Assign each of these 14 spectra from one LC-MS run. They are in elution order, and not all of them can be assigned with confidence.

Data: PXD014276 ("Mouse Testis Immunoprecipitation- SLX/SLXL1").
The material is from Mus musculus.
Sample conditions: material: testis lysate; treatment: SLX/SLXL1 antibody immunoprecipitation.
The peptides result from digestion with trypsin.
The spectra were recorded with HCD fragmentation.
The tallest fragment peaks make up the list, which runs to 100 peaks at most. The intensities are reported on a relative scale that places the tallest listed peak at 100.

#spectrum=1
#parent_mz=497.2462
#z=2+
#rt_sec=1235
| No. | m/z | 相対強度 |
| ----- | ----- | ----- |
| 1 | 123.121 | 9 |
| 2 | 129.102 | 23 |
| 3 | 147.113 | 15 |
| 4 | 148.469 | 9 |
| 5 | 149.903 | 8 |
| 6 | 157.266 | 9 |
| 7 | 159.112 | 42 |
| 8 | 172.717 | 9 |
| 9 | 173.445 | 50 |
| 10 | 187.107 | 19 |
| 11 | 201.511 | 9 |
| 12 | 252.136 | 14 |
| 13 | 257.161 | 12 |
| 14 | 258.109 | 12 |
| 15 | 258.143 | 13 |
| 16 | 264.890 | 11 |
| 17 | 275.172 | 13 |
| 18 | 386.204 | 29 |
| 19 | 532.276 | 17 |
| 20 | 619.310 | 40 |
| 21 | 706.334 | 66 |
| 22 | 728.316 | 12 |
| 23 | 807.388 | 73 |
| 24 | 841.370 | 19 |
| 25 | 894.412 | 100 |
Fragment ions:
147.11	y1
275.17	y2
532.28	y4
619.31	y5
706.33	y6
807.39	y7
894.41	y8
187.11	b2
129.10	y1-H2O
257.16	y2-H2O
258.14	y2-NH3
386.20	y3-H2O
159.11	a2
258.11	QE internal
Leading candidate: VSTSSQEQK (prob. 0.99)
PTMs: none
Observed mass: 992.478 Da

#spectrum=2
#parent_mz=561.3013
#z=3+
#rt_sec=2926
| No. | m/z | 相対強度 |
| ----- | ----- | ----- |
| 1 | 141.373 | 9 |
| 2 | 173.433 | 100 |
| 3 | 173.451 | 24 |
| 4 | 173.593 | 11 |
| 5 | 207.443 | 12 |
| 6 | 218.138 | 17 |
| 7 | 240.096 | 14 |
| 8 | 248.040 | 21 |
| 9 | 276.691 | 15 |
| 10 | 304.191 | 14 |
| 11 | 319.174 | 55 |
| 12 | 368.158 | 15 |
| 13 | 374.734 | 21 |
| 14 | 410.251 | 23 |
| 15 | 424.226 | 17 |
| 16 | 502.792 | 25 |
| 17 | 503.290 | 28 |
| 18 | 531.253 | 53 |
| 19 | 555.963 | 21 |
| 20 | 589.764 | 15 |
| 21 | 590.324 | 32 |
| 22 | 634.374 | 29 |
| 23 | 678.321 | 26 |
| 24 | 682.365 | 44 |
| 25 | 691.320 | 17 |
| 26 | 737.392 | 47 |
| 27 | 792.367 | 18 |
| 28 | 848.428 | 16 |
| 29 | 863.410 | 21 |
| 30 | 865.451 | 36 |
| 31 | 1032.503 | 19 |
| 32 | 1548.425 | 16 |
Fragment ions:
319.17	y3
531.25	y5
678.32	y6
792.37	y7
863.41	y8
374.73	b7++
410.25	b8++
502.79	b10++
682.37	b13++
634.37	b6-NH3
503.29	b10++ isotope
Leading candidate: RRPAVAPAANFPDSGR (prob. 0.90)
PTMs: none
Observed mass: 1680.882 Da

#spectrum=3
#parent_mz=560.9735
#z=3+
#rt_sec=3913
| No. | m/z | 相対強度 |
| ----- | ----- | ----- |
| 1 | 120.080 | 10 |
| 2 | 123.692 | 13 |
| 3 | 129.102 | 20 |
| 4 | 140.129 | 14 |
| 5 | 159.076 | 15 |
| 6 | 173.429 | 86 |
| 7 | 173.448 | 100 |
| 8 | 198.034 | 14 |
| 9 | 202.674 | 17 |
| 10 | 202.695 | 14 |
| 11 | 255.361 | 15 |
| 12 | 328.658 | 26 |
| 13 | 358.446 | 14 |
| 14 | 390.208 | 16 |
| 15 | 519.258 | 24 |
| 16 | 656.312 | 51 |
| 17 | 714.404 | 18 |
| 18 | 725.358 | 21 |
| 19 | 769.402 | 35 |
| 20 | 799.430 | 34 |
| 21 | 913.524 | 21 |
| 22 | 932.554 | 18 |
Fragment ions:
390.21	y3
519.26	y4
656.31	y5
328.66	y5++
769.40	y6
799.43	b7
Leading candidate: RLEETVALLHESQR (prob. 0.90)
PTMs: none
Observed mass: 1679.899 Da

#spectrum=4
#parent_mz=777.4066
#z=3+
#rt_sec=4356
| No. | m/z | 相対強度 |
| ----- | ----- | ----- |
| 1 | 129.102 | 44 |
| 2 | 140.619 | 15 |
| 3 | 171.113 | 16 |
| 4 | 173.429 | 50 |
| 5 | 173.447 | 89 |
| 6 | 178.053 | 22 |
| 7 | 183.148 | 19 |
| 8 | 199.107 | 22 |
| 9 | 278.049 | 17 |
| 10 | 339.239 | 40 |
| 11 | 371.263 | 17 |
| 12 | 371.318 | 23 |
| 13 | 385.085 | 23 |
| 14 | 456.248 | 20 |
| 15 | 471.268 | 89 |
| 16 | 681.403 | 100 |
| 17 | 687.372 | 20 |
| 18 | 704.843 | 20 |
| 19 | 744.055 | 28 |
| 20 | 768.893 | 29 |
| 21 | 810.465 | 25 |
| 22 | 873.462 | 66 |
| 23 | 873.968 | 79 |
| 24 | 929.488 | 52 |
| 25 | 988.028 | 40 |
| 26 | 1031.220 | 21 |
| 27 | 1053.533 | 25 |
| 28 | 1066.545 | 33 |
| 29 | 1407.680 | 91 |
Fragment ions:
471.27	y4
681.40	y6
1053.53	y9
1407.68	y12
873.46	y15++
1066.55	y19++
199.11	b2
456.25	b5
171.11	a2
339.24	PLK internal
873.97	y15++ isotope
Leading candidate: TPSAVEPLKPQEEDQPIPAQR (prob. 0.90)
PTMs: none
Observed mass: 2329.198 Da

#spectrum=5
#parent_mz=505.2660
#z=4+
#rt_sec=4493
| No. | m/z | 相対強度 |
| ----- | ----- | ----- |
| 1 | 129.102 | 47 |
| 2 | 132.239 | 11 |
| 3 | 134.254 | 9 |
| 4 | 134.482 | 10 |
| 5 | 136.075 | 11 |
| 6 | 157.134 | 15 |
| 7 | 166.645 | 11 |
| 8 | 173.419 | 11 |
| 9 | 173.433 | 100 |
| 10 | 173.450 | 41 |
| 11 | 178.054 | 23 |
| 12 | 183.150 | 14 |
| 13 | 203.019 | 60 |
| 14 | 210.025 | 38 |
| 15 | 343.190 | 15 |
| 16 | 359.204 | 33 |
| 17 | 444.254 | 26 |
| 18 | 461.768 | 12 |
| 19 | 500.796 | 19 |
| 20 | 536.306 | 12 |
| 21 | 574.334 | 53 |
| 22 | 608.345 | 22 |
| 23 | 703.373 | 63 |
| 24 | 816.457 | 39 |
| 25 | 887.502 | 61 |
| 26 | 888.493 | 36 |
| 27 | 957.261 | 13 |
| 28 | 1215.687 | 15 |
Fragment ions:
359.20	y3
574.33	y5
703.37	y6
816.46	y7
887.50	y8
444.25	y8++
500.80	y9++
536.31	y10++
1215.69	y12
608.35	y12++
343.19	y6-H2O++
Leading candidate: MDSKPLMGSAIALESKPSR (prob. 0.90)
PTMs: none
Observed mass: 2017.035 Da

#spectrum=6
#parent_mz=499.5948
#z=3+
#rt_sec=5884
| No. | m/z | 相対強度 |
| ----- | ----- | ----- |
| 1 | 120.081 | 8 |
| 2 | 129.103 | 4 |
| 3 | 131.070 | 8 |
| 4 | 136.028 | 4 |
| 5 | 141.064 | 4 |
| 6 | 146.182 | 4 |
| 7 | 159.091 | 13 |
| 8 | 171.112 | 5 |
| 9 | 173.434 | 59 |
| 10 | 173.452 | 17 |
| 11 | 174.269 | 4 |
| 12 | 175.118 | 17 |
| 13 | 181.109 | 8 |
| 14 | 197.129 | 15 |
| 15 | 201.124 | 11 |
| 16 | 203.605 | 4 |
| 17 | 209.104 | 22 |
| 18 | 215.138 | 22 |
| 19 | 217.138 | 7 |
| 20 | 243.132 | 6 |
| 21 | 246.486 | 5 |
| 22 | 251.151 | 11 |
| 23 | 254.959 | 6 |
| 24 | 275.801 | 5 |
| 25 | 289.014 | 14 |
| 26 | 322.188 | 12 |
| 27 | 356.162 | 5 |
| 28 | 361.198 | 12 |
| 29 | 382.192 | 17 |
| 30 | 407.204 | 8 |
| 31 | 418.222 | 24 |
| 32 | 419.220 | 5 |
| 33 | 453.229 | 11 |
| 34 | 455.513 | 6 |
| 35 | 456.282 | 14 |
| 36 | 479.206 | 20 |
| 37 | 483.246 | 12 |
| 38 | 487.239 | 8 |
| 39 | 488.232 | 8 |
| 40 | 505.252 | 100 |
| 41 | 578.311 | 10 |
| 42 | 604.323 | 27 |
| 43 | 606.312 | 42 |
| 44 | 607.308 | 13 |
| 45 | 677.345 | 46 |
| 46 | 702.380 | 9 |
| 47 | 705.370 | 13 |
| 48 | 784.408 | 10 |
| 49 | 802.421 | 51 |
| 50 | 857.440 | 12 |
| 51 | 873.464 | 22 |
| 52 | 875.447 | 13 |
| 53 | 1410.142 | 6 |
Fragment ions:
175.12	y1
361.20	y2
418.22	y3
505.25	y4
604.32	y5
705.37	y6
802.42	y7
873.46	y8
243.13	b2
487.24	y4-H2O
488.23	y4-NH3
784.41	y7-H2O
356.16	b3-H2O
606.31	b5-H2O
677.35	b6-H2O
875.45	b8-H2O
215.14	a2
181.11	HA-CO internal
201.12	TV internal
209.10	HA internal
251.15	IH internal
322.19	IHA internal
382.19	MIH internal
407.20	HAPT internal
453.23	MIHA internal
159.09	W immonium
Leading candidate: ELMIHAPTVSGWR (prob. 0.99)
PTMs: none
Observed mass: 1495.763 Da

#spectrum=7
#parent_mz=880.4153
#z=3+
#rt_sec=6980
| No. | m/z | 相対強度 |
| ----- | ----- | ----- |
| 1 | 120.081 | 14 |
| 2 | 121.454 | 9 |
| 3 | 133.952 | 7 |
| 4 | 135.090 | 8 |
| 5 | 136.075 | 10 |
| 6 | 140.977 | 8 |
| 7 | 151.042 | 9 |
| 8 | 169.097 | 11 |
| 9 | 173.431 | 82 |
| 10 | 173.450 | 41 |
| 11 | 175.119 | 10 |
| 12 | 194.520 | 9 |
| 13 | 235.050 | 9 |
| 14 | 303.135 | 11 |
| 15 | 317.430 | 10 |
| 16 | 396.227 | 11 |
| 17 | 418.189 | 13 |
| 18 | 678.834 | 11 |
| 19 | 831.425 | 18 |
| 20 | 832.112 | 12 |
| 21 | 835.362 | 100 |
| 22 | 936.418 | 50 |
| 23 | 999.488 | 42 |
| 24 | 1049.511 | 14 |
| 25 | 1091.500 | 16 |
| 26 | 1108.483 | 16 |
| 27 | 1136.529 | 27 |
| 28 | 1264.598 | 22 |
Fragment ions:
175.12	y1
835.36	y7
418.19	y7++
936.42	y8
1049.51	y9
1136.53	y10
1264.60	y11
1108.48	b11
169.10	PA internal
303.14	STN internal
396.23	PAVQ internal
120.08	F immonium
Leading candidate: QGSASEVSTNFPAVQSLTPSSMEER (prob. 0.90)
PTMs: none
Observed mass: 2638.224 Da

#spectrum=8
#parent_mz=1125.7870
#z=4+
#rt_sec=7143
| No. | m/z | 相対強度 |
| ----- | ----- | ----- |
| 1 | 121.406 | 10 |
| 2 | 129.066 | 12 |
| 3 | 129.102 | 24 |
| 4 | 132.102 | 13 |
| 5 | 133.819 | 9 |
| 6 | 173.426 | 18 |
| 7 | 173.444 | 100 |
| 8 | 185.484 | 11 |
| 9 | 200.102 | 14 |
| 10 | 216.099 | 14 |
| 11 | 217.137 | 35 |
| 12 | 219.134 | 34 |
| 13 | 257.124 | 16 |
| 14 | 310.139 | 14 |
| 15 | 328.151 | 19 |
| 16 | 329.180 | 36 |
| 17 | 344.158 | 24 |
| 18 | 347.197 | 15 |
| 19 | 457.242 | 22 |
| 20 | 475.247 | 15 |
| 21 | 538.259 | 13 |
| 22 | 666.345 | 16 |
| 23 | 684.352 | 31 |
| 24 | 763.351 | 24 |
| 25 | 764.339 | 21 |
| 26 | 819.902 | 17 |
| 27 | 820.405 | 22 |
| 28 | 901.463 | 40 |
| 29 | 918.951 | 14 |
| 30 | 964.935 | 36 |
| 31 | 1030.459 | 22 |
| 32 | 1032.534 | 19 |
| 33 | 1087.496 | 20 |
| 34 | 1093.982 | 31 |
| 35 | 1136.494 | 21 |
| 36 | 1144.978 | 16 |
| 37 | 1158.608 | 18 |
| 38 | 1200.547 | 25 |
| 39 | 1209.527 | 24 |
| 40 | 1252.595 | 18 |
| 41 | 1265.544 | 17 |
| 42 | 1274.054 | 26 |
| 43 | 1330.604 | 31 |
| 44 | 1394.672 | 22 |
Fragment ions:
132.10	y1
219.13	y2
347.20	y3
475.25	y5
901.46	y9
1158.61	y11
1252.60	b10
763.35	b13++
819.90	b14++
1093.98	b18++
1200.55	b31+++
329.18	y3-H2O
457.24	y5-H2O
217.14	a2
257.12	GAQ internal
310.14	PET-H2O internal
328.15	PET internal
344.16	GAQS internal
820.41	b14++ isotope
Leading candidate: MIEEEQKNHLSGEIC(+57.02)EMQTEELAGNSQILKEPETVGAQSI (prob. 0.90)
PTMs: carbamidomethylation on C15
Observed mass: 4499.119 Da

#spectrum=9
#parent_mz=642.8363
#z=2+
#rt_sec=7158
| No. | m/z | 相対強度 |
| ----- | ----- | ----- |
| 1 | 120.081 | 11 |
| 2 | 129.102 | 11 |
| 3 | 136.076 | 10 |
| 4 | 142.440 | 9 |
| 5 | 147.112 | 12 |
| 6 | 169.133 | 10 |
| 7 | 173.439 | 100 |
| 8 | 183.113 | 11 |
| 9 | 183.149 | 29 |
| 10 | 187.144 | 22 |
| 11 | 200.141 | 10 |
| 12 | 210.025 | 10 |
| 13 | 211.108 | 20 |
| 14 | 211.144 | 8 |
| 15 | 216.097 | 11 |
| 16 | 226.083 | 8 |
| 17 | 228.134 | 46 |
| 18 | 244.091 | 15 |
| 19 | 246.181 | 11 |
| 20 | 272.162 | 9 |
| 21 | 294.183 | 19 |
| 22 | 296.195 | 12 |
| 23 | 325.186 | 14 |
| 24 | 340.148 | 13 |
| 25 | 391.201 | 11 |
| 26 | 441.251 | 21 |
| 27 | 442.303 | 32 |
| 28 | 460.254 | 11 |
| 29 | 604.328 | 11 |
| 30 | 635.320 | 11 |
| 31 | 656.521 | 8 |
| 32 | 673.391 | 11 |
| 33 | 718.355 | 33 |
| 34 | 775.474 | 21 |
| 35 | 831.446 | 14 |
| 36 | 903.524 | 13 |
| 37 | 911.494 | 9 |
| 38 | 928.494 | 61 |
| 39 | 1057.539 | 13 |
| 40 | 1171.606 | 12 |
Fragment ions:
147.11	y1
294.18	y2
441.25	y3
718.36	y5
831.45	y6
928.49	y7
1057.54	y8
228.13	b2
129.10	y1-H2O
211.11	b2-NH3
340.15	b3-NH3
200.14	a2
325.19	PIN internal
391.20	INY internal
635.32	PINYF internal
120.08	F immonium
136.08	Y immonium
Leading candidate: INEPINYFFK (prob. 0.99)
PTMs: none
Observed mass: 1283.658 Da

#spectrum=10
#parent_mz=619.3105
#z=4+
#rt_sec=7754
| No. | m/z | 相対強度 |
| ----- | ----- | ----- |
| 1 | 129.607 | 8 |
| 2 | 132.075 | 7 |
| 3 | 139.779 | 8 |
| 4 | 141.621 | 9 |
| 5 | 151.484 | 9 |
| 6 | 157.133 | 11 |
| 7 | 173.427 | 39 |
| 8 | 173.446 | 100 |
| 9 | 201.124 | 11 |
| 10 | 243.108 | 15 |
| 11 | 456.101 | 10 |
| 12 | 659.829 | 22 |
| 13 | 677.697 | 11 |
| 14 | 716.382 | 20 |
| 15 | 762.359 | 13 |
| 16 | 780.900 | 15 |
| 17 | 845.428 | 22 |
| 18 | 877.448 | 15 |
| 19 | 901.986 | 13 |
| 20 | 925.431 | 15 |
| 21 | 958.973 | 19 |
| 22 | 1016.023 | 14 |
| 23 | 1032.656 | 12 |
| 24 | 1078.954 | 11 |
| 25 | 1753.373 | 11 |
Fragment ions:
659.83	y11++
716.38	y12++
958.97	y16++
243.11	b2
Leading candidate: NQMALDLEQLLSHREEFAAMK (prob. 0.60); anything else (prob. 0.40)
Observed mass: 2473.213 Da

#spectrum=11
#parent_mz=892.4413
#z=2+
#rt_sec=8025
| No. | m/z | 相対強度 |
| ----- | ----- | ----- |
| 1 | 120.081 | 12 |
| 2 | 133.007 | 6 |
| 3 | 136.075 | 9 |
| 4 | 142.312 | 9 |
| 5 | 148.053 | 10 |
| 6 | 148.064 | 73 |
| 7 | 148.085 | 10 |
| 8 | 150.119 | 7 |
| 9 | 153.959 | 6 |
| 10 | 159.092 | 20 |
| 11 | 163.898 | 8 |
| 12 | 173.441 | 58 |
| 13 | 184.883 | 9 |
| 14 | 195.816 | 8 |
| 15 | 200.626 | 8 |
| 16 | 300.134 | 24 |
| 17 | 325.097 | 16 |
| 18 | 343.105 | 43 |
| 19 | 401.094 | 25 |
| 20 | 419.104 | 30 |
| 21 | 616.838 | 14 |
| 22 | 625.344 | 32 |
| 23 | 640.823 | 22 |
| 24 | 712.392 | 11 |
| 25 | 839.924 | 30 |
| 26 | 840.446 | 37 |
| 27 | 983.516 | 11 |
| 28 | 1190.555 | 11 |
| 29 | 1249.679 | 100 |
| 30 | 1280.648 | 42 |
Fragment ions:
625.34	y5
712.39	y6
840.45	y7
1249.68	y11
616.84	y11-NH3++
136.08	Y immonium
Leading candidate: C(+57.02)GSMVPAQLQSTYTLK (prob. 0.90)
PTMs: carbamidomethylation on C1
Observed mass: 1782.868 Da

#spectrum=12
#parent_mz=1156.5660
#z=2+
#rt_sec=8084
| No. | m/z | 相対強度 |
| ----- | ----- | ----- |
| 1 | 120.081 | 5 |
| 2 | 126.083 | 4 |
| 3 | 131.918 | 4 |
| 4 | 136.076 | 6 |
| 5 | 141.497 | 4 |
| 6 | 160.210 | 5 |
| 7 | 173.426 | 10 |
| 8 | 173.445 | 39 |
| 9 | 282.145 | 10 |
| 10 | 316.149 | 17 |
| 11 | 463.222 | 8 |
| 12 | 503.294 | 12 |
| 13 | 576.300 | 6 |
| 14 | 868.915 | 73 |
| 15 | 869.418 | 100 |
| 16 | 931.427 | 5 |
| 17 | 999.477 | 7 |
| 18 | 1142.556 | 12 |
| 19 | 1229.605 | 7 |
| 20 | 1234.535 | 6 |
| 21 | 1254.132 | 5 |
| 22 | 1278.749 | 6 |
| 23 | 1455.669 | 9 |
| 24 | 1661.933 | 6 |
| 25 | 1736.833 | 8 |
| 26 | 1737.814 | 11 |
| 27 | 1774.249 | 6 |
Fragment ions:
503.29	y4
1142.56	y10
1229.61	y11
1455.67	y13
1736.83	y16
868.92	y16++
316.15	b3
463.22	b4
576.30	b5
931.43	y8-NH3
282.15	PPS internal
120.08	F immonium
869.42	y16++ isotope
Leading candidate: SDLFLPPSPESPPSWGDNLTR (prob. 0.90)
PTMs: none
Observed mass: 2311.117 Da

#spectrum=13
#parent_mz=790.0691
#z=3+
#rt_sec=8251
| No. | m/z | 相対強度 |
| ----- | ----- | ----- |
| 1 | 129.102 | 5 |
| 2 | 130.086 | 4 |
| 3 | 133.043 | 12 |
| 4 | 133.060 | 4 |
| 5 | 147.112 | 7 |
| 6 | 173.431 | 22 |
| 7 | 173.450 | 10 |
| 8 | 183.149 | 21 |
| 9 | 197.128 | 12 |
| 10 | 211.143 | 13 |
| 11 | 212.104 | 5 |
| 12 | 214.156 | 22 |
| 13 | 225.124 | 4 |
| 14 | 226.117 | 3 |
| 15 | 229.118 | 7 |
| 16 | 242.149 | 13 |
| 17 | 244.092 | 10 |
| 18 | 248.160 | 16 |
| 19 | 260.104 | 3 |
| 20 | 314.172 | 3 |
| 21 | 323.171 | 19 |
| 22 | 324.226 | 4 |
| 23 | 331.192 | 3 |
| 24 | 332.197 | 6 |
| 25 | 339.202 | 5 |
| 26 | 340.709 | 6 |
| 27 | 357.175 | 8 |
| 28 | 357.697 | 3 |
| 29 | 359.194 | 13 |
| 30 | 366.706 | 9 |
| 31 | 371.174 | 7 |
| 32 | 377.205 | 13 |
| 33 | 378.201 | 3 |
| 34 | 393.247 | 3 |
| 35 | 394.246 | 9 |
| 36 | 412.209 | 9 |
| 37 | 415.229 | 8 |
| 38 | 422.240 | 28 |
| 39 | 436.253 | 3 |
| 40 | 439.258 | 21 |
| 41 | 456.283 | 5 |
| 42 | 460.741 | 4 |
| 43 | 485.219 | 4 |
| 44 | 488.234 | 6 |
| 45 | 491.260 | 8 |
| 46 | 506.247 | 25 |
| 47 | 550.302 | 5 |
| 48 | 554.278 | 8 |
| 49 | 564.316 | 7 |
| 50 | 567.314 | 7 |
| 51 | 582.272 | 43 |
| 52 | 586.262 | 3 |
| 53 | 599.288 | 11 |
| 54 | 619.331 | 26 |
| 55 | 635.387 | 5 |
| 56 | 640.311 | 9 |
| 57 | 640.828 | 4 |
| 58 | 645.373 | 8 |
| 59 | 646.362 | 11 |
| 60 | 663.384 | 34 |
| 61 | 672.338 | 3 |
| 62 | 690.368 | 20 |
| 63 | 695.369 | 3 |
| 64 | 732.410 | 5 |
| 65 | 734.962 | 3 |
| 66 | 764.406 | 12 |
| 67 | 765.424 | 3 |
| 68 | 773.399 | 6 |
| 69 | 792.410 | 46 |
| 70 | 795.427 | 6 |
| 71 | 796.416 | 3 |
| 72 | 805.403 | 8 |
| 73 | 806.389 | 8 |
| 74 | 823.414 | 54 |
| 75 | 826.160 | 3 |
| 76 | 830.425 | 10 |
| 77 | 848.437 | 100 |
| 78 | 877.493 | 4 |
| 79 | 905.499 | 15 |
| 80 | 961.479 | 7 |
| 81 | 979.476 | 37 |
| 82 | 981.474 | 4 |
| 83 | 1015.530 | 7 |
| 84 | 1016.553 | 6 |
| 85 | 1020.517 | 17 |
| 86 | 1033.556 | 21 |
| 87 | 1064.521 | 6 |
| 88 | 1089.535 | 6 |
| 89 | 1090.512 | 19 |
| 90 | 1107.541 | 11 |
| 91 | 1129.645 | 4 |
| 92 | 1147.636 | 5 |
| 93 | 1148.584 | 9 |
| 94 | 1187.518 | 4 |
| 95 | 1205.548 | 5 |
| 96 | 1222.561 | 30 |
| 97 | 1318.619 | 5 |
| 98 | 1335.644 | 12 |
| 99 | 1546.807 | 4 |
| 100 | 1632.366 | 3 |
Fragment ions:
147.11	y1
248.16	y2
377.21	y3
506.25	y4
619.33	y5
690.37	y6
848.44	y8
979.48	y9
1107.54	y10
554.28	y10++
1222.56	y11
1335.64	y12
773.40	y14++
242.15	b2
339.20	b3
436.25	b4
564.32	b5
663.38	b6
823.41	b7
1033.56	b9
129.10	y1-H2O
130.09	y1-NH3
359.19	y3-H2O
488.23	y4-H2O
830.43	y8-H2O
961.48	y9-H2O
1089.54	y10-H2O
1090.51	y10-NH3
1205.55	y11-NH3
1318.62	y12-NH3
225.12	b2-NH3
645.37	b6-H2O
646.36	b6-NH3
805.40	b7-H2O
806.39	b7-NH3
1015.53	b9-H2O
214.16	a2
635.39	a6
183.15	LP-CO internal
211.14	LP internal
226.12	PQ internal
229.12	LD internal
244.09	DQ internal
260.10	VC(+57.02) internal
314.17	ALE internal
323.17	PPQ internal
324.23	PLL internal
357.18	LDQ internal
371.17	C(+57.02)PL internal
422.24	PPQV internal
439.26	PLLD internal
485.22	PQVC(+57.02) internal
567.31	PLLDQ internal
582.27	PPQVC(+57.02) internal
133.04	C(cam) immonium
Leading candidate: QLPPQVC(+57.02)PLLDQMGTALEETK (prob. 0.99)
PTMs: carbamidomethylation on C7
Observed mass: 2367.185 Da

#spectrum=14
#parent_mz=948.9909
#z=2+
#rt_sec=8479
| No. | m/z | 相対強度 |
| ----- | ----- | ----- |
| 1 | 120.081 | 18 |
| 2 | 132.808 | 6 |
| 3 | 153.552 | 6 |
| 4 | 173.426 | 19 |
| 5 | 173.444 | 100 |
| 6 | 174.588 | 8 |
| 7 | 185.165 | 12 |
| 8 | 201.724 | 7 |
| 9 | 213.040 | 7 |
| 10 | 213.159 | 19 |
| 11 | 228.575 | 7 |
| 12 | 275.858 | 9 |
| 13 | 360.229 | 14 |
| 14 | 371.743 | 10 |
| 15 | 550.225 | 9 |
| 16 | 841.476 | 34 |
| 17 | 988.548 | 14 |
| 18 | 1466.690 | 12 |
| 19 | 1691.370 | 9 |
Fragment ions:
841.48	y8
988.55	y9
1466.69	y13
213.16	b2
360.23	b3
185.17	a2
120.08	F immonium
Leading candidate: VLFATDDFFGPAENLIK (prob. 0.90)
PTMs: none
Observed mass: 1895.967 Da